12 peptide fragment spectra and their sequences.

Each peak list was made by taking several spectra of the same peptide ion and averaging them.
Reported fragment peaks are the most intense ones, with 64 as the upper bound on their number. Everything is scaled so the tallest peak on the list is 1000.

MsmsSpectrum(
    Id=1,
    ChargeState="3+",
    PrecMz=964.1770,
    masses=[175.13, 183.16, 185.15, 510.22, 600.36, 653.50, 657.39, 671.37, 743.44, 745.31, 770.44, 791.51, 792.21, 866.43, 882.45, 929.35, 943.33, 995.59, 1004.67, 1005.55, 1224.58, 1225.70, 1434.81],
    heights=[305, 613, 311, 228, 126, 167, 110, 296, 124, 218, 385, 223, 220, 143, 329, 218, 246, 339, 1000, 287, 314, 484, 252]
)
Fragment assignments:
mz,ion
175.13,y1 +R
745.31,y6
882.45,y7 +H
995.59,y8 +I
1224.58,y11 +GTA
1434.81,y13 +PL
791.51,y14++ +M(+15.99)
600.36,y16+++ +TD
1004.67,y18++ +PL
770.44,b8
510.22,b5-H2O
866.43,b9-NH3
671.37,a7
Proposed peptide: VPISMGNALPLTDM(+15.99)PLGTAIHNIEITR [90%]
Cleavages seen: 10 of 26 | Protein's organism: Zea mays

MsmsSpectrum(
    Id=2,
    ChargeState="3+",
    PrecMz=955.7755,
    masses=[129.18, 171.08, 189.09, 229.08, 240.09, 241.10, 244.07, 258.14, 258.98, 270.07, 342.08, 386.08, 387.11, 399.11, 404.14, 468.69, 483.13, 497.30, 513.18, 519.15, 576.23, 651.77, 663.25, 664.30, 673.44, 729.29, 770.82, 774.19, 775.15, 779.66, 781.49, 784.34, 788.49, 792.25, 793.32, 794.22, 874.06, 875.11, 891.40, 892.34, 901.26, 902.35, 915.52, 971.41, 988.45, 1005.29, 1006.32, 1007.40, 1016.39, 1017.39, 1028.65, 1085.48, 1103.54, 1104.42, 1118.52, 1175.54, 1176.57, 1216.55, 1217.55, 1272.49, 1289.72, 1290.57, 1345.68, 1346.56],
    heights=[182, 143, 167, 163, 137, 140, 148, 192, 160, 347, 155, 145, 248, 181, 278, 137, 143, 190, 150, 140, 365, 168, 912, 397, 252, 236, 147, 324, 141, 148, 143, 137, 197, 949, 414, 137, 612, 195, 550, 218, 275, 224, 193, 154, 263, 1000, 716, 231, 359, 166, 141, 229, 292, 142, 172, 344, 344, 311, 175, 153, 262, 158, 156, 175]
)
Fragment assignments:
mz,ion
404.14,y3 +QEK
519.15,y4 +D
576.23,y5 +G
663.25,y6 +S
792.25,y7 +E
891.40,y8 +V
1005.29,y9 +N
1118.52,y10 +L
1175.54,y11 +G
1290.57,y12 +N(+0.98)
1289.72,y23++
189.09,b2 +ST
1016.39,b9
1216.55,b11 +SI
1345.68,b12 +E
673.44,b12++
788.49,b14++ +ET
874.06,b16++ +N(+0.98)G
258.14,y2-H2O
387.11,y3-NH3
1272.49,y12-H2O
171.08,b2-H2O
270.07,b3-H2O
399.11,b4-H2O
1085.48,b10-H2O
1028.65,b19-H2O++
1103.54,b10 or y20++
664.30,y6 isotope
793.32,y7 isotope
892.34,y8 isotope
1006.32,y9 isotope
1017.39,b9 isotope
1217.55,b11 isotope
Proposed peptide: STVEQDKIDSIEETN(+0.98)GLNVESGDQEK [85%] / STVEQDKIDSIEETNGLN(+0.98)VESGDQEK [10%]
Localization is not certain.
Cleavages seen: 15 of 25

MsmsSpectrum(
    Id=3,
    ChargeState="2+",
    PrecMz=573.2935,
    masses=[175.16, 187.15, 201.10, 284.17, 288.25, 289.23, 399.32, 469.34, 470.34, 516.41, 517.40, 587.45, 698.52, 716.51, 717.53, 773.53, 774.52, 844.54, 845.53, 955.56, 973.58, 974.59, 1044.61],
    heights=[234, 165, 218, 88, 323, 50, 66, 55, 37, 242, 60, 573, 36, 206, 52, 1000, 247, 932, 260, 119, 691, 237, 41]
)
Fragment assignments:
mz,ion
175.16,y1 +R
288.25,y2 +L
516.41,y4 +VE
587.45,y5 +A
716.51,y6 +E
773.53,y7 +G
844.54,y8 +A
973.58,y9 +E
1044.61,y10 +A
399.32,y3-H2O
698.52,y6-H2O
955.56,y9-H2O
284.17,b3-H2O
517.40,y4 isotope
717.53,y6 isotope
774.52,y7 isotope
845.53,y8 isotope
974.59,y9 isotope
Proposed peptide: TAEAGEAVELR [99%]
Cleavages seen: 9 of 10

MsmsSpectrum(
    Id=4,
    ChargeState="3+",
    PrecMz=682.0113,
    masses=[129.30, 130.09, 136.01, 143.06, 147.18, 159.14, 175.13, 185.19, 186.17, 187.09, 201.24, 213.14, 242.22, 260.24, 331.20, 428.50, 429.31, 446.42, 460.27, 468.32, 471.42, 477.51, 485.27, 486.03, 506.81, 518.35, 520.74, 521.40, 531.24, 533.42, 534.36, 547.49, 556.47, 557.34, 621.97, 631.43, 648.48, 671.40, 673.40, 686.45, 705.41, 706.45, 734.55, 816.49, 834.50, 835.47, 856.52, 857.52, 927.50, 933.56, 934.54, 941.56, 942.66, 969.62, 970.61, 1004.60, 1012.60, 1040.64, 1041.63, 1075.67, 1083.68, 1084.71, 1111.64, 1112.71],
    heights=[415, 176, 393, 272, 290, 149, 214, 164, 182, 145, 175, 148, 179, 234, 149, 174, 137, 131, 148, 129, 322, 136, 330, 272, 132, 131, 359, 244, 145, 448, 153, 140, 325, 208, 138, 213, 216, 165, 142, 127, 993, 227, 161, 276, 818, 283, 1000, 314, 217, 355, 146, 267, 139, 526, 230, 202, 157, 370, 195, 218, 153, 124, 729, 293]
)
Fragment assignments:
mz,ion
147.18,y1 +K
260.24,y2 +I
331.20,y3 +A
446.42,y4 +D
533.42,y5 +S
648.48,y6 +N(+0.98)
705.41,y7 +G
834.50,y8 +E
933.56,y9 +V
1004.60,y10 +A
1075.67,y11 +A
175.13,b2 +SS
460.27,b4 +ER
686.45,b6 +PE
856.52,b8 +LG
969.62,b9 +I
485.27,b9++
1040.64,b10 +A
520.74,b10++
1111.64,b11 +A
556.47,b11++
129.30,y1-H2O
631.43,y6-NH3
816.49,y8-H2O
547.49,b11-H2O++
534.36,y5 isotope
706.45,y7 isotope
835.47,y8 isotope
934.54,y9 isotope
970.61,b9 isotope
1041.63,b10 isotope
1112.71,b11 isotope
Proposed peptide: SSERPELGIAAVEGN(+0.98)SDAIK [99%]
Cleavages seen: 15 of 19

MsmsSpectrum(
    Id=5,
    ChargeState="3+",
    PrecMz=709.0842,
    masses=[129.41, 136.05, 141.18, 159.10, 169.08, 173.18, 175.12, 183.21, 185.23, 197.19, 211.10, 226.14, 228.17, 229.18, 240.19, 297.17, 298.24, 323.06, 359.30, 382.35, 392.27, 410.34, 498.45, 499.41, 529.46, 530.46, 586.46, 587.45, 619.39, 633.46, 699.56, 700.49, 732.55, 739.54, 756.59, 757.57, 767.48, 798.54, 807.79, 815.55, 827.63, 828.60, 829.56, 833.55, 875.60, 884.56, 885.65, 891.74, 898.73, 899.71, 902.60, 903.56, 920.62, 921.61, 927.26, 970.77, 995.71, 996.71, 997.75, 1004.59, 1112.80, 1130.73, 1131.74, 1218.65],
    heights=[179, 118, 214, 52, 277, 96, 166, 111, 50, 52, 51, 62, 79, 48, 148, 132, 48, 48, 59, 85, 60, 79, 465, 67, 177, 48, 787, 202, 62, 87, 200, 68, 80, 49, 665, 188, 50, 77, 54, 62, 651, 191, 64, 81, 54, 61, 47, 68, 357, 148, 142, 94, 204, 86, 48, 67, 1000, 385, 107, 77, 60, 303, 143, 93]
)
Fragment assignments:
mz,ion
175.12,y1 +R
359.30,y3 +LA
529.46,y5 +GL
586.46,y6 +G
699.56,y7 +L
756.59,y8 +G
827.63,y9 +A
898.73,y10 +A
995.71,y11 +P
498.45,y11++
619.39,b5
732.55,b6 +L
833.55,b7 +T
920.62,b8 +S
1130.73,b10 +PI
739.54,y8-NH3
815.55,b7-H2O
902.60,b8-H2O
1112.80,b10-H2O
136.05,Y immonium
530.46,y5 isotope
587.45,y6 isotope
700.49,y7 isotope
757.57,y8 isotope
828.60,y9 isotope
899.71,y10 isotope
921.61,b8 isotope
996.71,y11 isotope
1131.74,b10 isotope
Proposed peptide: VKLDYLTSPIPAAGLGGLLAR [99%]
Cleavages seen: 13 of 20

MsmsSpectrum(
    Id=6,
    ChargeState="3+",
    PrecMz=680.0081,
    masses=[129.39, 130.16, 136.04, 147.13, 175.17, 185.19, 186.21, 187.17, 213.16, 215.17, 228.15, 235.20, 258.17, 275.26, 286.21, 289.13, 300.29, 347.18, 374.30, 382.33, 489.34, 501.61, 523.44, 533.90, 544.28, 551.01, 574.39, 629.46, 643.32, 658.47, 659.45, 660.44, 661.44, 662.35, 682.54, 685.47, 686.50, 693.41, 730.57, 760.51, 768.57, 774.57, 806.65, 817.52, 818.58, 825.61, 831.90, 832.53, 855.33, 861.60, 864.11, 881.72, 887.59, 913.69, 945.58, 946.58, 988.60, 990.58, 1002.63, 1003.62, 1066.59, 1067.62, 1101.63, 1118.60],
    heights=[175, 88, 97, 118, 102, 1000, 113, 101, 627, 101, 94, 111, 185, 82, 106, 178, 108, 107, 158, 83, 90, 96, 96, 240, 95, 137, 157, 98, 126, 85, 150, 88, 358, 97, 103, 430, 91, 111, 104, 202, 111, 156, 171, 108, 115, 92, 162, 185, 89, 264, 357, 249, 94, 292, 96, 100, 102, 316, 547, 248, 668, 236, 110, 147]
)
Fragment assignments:
mz,ion
147.13,y1 +K
275.26,y2 +Q
374.30,y3 +V
489.34,y4 +D
685.47,y6 +PV
832.53,y7 +M(+15.99)
1066.59,y9 +PH
533.90,y9++
806.65,y14++
864.11,y15++ +D
913.69,y16++ +V
213.16,b2 +VL
658.47,b6
946.58,b17++
258.17,y2-NH3
185.19,a2
686.50,y6 isotope
1067.62,y9 isotope
Proposed peptide: VLVDAC(+57.02)QSVPHM(+15.99)PVDVQK [99%]
Cleavages seen: 11 of 17

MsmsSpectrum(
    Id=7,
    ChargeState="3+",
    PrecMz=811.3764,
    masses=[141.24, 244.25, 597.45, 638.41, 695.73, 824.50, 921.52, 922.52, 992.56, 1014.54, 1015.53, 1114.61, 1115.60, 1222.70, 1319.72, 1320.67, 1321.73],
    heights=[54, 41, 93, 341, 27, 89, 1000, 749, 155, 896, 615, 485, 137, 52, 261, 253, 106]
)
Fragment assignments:
mz,ion
638.41,y5
824.50,y7 +AD
921.52,y8 +P
992.56,y9 +A
1222.70,y11 +ET
1319.72,y12 +P
1014.54,b10
922.52,y8 isotope
1015.53,b10 isotope
1320.67,y12 isotope
Proposed peptide: RPDGAVSTDDVPETAPADGQFMR [90%]
Cleavages seen: 7 of 22

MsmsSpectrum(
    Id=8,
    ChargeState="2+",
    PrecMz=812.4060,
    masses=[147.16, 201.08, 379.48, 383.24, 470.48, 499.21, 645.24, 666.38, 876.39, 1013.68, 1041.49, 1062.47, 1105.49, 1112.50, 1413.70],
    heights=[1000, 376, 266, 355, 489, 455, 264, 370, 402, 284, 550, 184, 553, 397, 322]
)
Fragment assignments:
mz,ion
147.16,y1 +K
666.38,y6
1013.68,y9 +M(+15.99)LS
383.24,b3 +RPE
1105.49,b9
Proposed peptide: RPEDLM(+15.99)LSFVSGEK [90%]
Cleavages seen: 5 of 13 | Protein's organism: Zea mays

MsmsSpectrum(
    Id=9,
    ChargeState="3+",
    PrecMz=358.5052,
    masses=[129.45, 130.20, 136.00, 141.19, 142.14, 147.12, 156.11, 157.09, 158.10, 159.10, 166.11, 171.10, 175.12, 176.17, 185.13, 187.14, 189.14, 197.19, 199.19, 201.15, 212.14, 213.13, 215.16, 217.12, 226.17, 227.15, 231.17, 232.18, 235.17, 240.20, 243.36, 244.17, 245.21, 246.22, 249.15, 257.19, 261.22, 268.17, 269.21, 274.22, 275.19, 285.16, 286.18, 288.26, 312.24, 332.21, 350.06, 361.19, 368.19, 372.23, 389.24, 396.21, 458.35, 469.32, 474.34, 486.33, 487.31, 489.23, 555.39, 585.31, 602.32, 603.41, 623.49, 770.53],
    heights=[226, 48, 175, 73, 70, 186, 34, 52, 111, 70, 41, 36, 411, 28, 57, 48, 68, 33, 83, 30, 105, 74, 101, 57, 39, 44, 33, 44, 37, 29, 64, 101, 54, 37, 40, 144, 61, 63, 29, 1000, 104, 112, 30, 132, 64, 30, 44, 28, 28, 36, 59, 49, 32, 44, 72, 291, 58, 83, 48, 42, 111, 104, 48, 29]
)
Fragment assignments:
mz,ion
274.22,y2 +VR
389.24,y3 +D
486.33,y4 +P
623.49,y5 +H
312.24,y5++
770.53,y6 +F
257.19,y2-NH3
147.12,a2
158.10,y1-NH3 or b2-NH3
175.12,y1 or b2
487.31,y4 isotope
Proposed peptide: SSEFHPDVR [99%]
Cleavages seen: 5 of 8

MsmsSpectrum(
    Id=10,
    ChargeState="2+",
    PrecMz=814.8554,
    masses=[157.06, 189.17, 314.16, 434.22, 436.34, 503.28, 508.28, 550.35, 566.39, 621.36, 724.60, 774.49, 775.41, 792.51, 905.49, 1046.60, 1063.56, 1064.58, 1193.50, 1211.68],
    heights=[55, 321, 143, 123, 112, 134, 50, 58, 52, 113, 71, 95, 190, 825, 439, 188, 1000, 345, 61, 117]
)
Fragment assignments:
mz,ion
621.36,y6
792.51,y8 +NG
905.49,y9 +I
1063.56,y11 +GT
566.39,b5
724.60,b7 +GT
503.28,y5-NH3
774.49,y8-H2O
775.41,y8-NH3
1046.60,y11-NH3
1193.50,y12-NH3
314.16,b3-H2O
189.17,a2
1064.58,y11 isotope
Proposed peptide: SEDSFGTINGTNSGDK [90%]
Cleavages seen: 4 of 15

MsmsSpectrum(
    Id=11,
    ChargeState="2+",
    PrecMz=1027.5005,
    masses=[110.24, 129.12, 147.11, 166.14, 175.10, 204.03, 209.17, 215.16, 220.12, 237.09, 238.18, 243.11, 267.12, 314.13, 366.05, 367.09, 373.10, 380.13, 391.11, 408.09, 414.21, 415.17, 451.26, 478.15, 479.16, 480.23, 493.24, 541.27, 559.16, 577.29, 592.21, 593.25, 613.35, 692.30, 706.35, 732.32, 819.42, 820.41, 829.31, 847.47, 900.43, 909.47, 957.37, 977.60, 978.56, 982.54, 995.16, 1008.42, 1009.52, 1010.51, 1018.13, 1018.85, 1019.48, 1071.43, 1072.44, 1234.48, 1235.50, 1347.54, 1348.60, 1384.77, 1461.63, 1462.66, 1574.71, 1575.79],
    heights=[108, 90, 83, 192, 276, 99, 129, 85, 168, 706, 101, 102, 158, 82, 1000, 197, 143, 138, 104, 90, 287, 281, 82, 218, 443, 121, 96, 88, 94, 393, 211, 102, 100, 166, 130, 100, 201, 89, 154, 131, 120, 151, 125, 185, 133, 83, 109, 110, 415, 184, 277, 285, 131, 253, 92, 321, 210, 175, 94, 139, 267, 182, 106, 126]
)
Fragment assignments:
mz,ion
175.10,y1 +R
391.11,y3 +TD
478.15,y4 +S
577.29,y5 +V
692.30,y6 +D
829.31,y7 +H
957.37,y8 +Q
1072.44,y9 +N(+0.98)
1235.50,y10 +Y
1348.60,y11 +L
1575.79,y13 +LN
909.47,y15++ +EL
237.09,b2 +VH
366.05,b3 +E
592.21,b5 +LL
706.35,b6 +N
819.42,b7 +L
982.54,b8 +Y
613.35,b10++ +N(+0.98)Q
373.10,y3-H2O
559.16,y5-H2O
209.17,a2
451.26,a4
479.16,b4 or y8++
367.09,b3 isotope
593.25,b5 isotope
820.41,b7 isotope
Proposed peptide: VHELLNLYN(+0.98)QHDVSTDR [85%] / VHELLNLYNQ(+0.98)HDVSTDR [15%]
Localization is not certain.
Cleavages seen: 14 of 16

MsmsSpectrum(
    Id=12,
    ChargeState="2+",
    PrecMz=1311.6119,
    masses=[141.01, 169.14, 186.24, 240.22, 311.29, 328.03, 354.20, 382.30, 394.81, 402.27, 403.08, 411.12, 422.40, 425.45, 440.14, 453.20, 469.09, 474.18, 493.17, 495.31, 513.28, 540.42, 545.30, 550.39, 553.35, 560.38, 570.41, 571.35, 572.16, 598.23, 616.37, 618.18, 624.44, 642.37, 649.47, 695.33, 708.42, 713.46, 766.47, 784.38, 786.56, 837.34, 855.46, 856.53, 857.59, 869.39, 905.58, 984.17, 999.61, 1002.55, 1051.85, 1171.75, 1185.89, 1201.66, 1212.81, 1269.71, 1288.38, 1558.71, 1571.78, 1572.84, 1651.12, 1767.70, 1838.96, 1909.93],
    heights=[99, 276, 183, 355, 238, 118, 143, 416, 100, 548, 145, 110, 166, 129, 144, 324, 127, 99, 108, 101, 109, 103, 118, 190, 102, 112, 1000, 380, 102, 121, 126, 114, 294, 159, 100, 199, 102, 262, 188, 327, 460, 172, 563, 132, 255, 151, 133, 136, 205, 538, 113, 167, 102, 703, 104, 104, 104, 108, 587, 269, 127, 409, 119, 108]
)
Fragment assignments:
mz,ion
402.27,y4
570.41,y6 +PA
857.59,y9 +ATD
999.61,y11 +AA
1201.66,y13 +SD
1571.78,y17
1838.96,y20 +APV
1909.93,y21 +A
642.37,b7
713.46,b8 +A
784.38,b9 +A
855.46,b10 +A
624.44,b7-H2O
695.33,b8-H2O
766.47,b9-H2O
837.34,b10-H2O
553.35,b6-H2O or y6-NH3
786.56,y8 or y17++
403.08,y4 isotope
856.53,b10 isotope
1572.84,y17 isotope
Proposed peptide: SDAEPAAAAAPVPGTN(+0.98)SDAAATDPAPGTK [90%]
Cleavages seen: 10 of 28

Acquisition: Source species: Zea mays. Fragmentation by HCD. MS2 resolution: low (0.5 m/z tolerance).